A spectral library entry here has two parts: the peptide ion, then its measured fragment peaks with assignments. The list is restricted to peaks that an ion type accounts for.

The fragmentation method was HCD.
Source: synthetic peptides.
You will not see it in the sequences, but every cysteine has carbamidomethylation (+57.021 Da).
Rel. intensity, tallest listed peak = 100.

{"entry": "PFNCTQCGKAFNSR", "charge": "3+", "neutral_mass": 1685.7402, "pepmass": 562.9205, "peak_mz": [120.081, 186.124, 217.134, 245.128, 359.171, 376.196, 390.212, 470.228, 519.203, 523.263, 525.746, 530.570, 534.257, 556.915, 557.246, 582.750, 584.780, 594.299, 664.795, 713.305, 721.817, 748.314, 779.415, 786.837, 795.351, 939.445], "RelativeIntensity": [1.55, 1.54, 25.43, 14.88, 5.52, 2.50, 1.90, 3.04, 1.89, 4.91, 1.61, 3.66, 2.57, 7.02, 22.62, 2.82, 10.03, 12.37, 17.62, 6.94, 100.00, 2.34, 4.40, 2.12, 53.03, 3.41], "ion": ["imm. F", "int(GK)", "a2", "b2", "b3", "y3", "y7^2", "y8^2", "b4", "y4", "y9-NH3^2", "y13^3", "y9^2", "precursor-H2O^3", "precursor-NH3^3", "b10^2", "y10^2", "y5", "y11^2", "b12^2", "y12^2", "b6", "y7", "y13-NH3^2", "y13^2", "y8"]}
Confidence: 0.99

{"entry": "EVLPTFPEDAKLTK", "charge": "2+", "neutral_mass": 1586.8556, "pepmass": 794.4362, "peak_mz": [147.113, 171.113, 181.097, 199.108, 201.124, 211.108, 229.118, 248.161, 324.192, 328.166, 342.203, 346.176, 361.245, 451.253, 522.292, 524.788, 541.262, 560.377, 575.314, 614.833, 623.838, 669.361, 671.375, 675.405, 680.380, 687.299, 687.372, 785.431, 901.500, 1048.568, 1149.615, 1228.656, 1246.669, 1359.752], "RelativeIntensity": [1.56, 1.26, 2.11, 3.37, 7.85, 2.58, 34.42, 2.62, 3.82, 4.80, 8.56, 3.18, 1.79, 1.39, 1.70, 4.30, 1.09, 2.93, 1.23, 5.25, 100.00, 3.02, 2.60, 1.02, 27.76, 1.01, 2.98, 15.06, 27.66, 5.76, 3.87, 1.65, 33.76, 1.46], "ion": ["y1", "int(PT-CO)", "int(PT-H2O)", "int(PT)", "a2", "b2-H2O", "b2", "y2", "b3-H2O", "int(PTF-H2O)", "b3", "int(PTF)", "y3", "y8^2", "b5-H2O", "y9^2", "int(PEDAK)", "y5", "y10^2", "y11-H2O^2", "y11^2", "b6-H2O", "y12-H2O^2", "y6", "y12^2", "int(PTFPED)", "b6", "precursor-H2O^2", "y8", "y9", "y10", "y11-H2O", "y11", "y12"]}
Confidence: 0.99

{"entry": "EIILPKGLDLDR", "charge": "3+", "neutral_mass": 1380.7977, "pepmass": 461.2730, "peak_mz": [175.119, 199.180, 215.139, 225.123, 226.155, 227.176, 243.134, 338.207, 342.869, 380.564, 403.230, 408.732, 451.292, 457.258, 511.287, 513.801, 518.256, 570.343, 688.362, 913.508], "RelativeIntensity": [1.07, 4.10, 9.99, 2.34, 2.42, 3.41, 4.15, 13.10, 1.44, 4.14, 2.53, 3.81, 3.07, 100.00, 1.45, 38.79, 3.27, 34.74, 4.93, 1.76], "ion": ["y1", "int(II-CO)", "a2", "b2-H2O", "int(PK)", "int(II)", "b2", "b3-H2O", "y9^3", "y10^3", "y3", "y7^2", "b4-H2O", "y8^2", "int(PKGLD)", "y9^2", "y4", "y10^2", "y6", "y8"]}
Confidence: 0.99